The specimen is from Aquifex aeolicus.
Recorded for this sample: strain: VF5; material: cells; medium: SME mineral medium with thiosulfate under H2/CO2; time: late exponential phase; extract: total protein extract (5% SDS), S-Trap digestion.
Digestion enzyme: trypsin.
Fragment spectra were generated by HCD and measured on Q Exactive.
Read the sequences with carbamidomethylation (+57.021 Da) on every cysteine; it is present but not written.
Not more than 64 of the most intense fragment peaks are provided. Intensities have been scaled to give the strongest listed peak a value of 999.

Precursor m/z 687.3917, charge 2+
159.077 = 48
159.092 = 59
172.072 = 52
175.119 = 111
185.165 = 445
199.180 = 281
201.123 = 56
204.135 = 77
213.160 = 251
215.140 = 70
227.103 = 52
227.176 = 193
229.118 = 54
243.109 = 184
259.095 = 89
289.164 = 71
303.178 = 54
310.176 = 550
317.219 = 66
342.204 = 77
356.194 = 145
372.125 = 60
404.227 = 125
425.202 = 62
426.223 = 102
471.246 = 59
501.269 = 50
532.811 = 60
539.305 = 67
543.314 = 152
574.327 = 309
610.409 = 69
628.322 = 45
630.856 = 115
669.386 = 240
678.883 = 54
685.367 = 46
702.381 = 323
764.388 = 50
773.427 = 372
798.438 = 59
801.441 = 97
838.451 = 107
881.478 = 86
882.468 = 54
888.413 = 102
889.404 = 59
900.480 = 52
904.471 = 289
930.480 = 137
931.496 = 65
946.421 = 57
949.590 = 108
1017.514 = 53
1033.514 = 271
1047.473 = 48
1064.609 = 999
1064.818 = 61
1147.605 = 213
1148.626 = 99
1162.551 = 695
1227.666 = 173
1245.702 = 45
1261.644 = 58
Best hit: LLINRPLEDYK
Conf.: secure
PTMs: none | Formula: C63H104N16O18 | Precursor error: -1.9 ppm | Intensity explained: 32% | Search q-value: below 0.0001 | Protein: 5-methyltetrahydropteroyltriglutamate--homocysteine methyltransferase (metE, O67606) | Residues whose order the peaks leave open: I3-R5, P6-E8
Identified fragments: y2 (310.176), y3 (425.202), y6 (764.388), y9 (1147.605), y10++ (630.856), b2 (227.176), b5 (610.409), b8 (949.590), b9 (1064.609), b9++ (532.811), b10 (1227.666), y8-NH3 (1017.514), a2 (199.180), precursor-NH3++ (678.883)
Further peaks fit a co-eluting peptide: IVEEMAQGLTQR/2 at m/z 687.85, with y1 (175.119), b2 (213.160), y2 (303.178), b3 (342.204), y3 (404.227), b4 (471.246), y5 (574.327), y7 (773.427), y8 (904.471), y9 (1033.514), y10 (1162.551)